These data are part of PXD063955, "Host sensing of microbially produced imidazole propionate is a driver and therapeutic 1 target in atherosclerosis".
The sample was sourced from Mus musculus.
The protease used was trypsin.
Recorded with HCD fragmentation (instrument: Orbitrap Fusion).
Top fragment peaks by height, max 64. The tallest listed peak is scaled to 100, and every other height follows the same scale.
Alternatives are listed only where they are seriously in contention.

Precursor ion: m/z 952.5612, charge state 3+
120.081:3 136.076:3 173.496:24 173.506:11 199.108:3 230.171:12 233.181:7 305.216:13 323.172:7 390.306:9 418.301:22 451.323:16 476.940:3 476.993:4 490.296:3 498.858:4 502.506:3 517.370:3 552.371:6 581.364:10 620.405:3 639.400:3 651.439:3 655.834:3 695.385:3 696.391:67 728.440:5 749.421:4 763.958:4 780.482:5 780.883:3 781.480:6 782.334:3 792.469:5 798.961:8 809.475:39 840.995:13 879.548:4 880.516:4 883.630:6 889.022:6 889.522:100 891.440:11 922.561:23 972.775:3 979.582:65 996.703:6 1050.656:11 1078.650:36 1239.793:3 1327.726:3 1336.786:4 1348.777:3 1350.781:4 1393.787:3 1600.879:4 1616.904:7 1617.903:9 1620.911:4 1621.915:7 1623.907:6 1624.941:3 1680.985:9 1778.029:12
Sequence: [TMTpro]-LYDILGVPPGASENELK[TMTpro]K[TMTpro] [99%]
Modifications: a TMTpro tag on the N-terminus, a TMTpro tag on K17 and a TMTpro tag on K18 | Precursor error: -0.3 ppm | Explained intensity: 74% | Bond coverage: 15 of 17 | Protein's organism: Mus musculus | Precursor neutral mass: 2854.662 Da | Order not fixed by the main ion series: S12-E13, N14-E15
Peak identities:
120.081 3 ?
136.076 3 Imm-Y
173.496 24 ?
173.506 11 ?
199.108 3 ?
230.171 12 ?
233.181 7 ?
305.216 13 intact tag
323.172 7 int(PPGA)
390.306 9 a1
418.301 22 b1
451.323 16 y1
476.940 3 ?
476.993 4 ?
490.296 3 ?
498.858 4 y3++
502.506 3 ?
517.370 3 ?
552.371 6 ?
581.364 10 b2
620.405 3 y5++
639.400 3 ?
651.439 3 ?
655.834 3 ?
695.385 3 ?
696.391 67 b3
728.440 5 y7++
749.421 4 ?
763.958 4 y8++
780.482 5 ?
780.883 3 ?
781.480 6 a4
782.334 3 ?
792.469 5 y9++
798.961 8 ?
809.475 39 b4
840.995 13 y10++
879.548 4 ?
880.516 4 y11-H2O++
883.630 6 y2
889.022 6 ?
889.522 100 y11++
891.440 11 ?
922.561 23 b5
972.775 3 ?
979.582 65 b6
996.703 6 y3
1050.656 11 a7
1078.650 36 b7
1239.793 3 y5
1327.726 3 ?
1336.786 4 ?
1348.777 3 ?
1350.781 4 ?
1393.787 3 ?
1600.879 4 ?
1616.904 7 b13
1617.903 9 b13 13C
1620.911 4 ?
1621.915 7 ?
1623.907 6 ?
1624.941 3 ?
1680.985 9 y10
1778.029 12 y11